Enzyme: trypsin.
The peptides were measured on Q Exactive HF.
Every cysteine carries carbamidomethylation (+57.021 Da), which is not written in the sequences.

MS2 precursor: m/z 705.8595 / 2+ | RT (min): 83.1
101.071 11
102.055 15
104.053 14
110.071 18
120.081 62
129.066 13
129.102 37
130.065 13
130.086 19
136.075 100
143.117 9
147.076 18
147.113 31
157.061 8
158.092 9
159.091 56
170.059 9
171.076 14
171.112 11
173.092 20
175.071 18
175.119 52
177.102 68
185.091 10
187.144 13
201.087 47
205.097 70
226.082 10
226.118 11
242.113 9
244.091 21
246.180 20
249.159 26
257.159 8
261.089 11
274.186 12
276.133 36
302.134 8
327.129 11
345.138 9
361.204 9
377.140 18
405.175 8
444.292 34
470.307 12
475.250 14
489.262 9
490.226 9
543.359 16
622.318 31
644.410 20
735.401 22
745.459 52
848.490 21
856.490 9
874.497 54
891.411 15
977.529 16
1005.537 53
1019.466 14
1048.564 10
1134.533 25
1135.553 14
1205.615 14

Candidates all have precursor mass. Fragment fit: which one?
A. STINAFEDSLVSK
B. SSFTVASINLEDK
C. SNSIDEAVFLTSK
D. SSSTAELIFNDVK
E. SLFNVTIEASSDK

Answer D: SSSTAELIFNDVK. Matched b and y fragment ions: 1 for A, 2 for B, 1 for C, 11 for D and 2 for E.

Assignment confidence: very high
Explained peaks:
ion	m/z
y1	147.11
y2	246.18
y3	361.20
y4	475.25
y5	622.32
y6	735.40
y7	848.49
y8	977.53
y8++	489.26
y9	1048.56
b2	175.07
y1-H2O	129.10
y1-NH3	130.09
b2-H2O	157.06
b3-H2O	244.09
b4-H2O	345.14
a2	147.08
int(TAE)	302.13
int(IFND)	490.23
Imm-E	102.06
Imm-F	120.08